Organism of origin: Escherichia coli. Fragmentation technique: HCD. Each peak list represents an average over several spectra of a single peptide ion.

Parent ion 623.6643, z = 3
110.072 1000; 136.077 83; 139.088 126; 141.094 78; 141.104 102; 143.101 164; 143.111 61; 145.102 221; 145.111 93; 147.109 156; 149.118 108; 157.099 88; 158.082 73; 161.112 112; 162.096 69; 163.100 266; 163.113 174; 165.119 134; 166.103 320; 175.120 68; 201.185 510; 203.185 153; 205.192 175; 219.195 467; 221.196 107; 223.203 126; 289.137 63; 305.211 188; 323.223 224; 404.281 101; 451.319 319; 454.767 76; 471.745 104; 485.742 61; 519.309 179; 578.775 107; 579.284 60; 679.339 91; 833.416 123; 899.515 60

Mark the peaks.
y1 at 451.319 | y5 at 899.515 | b1 at 404.281 | b2 at 519.309 | b3 at 679.339 | b5 at 833.416 | b6(2+) at 485.742 | b8(2+) at 578.775 | imm H at 110.072 | imm Y at 136.077 | tag ion at 305.211 | b8(2+) isotope at 579.284

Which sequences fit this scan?
* [+304.2054]-VDC[+57.0215]PGHADYVK[+304.2054]: confident